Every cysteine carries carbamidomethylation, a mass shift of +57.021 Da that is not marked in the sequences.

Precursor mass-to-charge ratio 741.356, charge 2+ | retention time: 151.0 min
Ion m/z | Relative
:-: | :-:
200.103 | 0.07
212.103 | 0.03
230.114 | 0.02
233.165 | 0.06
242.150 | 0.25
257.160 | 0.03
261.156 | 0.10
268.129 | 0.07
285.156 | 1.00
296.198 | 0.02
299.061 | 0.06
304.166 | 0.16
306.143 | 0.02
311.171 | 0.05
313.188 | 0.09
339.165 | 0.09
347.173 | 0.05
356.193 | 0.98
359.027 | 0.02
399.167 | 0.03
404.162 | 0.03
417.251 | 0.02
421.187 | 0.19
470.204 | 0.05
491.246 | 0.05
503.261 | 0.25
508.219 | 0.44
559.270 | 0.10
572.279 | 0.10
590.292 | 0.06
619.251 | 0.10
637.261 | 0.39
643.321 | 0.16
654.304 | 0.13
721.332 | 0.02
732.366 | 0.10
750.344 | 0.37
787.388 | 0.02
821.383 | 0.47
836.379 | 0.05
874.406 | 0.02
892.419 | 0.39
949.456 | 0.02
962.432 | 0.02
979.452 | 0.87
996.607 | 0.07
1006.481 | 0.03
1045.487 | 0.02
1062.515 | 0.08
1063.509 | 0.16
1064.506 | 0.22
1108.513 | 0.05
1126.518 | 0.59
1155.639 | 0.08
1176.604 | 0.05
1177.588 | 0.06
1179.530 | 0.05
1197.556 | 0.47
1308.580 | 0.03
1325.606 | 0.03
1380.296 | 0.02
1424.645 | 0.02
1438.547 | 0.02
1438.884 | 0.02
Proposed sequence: [+43.0058]-LQAFSAAIESCNK
Reliability: firm, 99%
Mods: carbamylation on the N-terminus
Chemical formula: C62H100N18O22S
Theoretical neutral mass: 1480.6980 Da
Explained intensity: 79%
Bond coverage: 11 of 12
Peak annotations:
261.156 y2
421.187 y3
508.219 y4
637.261 y5
750.344 y6
821.383 y7
892.419 y8
979.452 y9
1126.518 y10
1197.556 y11
1325.606 y12
285.156 b2
356.193 b3
503.261 b4
590.292 b5
732.366 b7
404.162 y3-NH3
619.251 y5-H2O
874.406 y8-H2O
962.432 y9-NH3
1108.513 y10-H2O
1308.580 y12-NH3
654.304 y12-H2O^2
268.129 b2-NH3
339.165 b3-NH3
572.279 b5-H2O
643.321 b6-H2O
257.160 a2
200.103 internal-QA
212.103 internal-SAA-H2O
230.114 internal-SAA
306.143 internal-AFS
347.173 internal-QAF

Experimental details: The sample material stems from Homo sapiens. Conditions of this sample: run type: fraction series; material: cell lysate tryptic digest; method: 2D SCX-RP UHPLC-MS/MS, long gradients; fraction: SCX flow-through. Proteins were subjected to digestion with trypsin. The peptide ions were fragmented by HCD.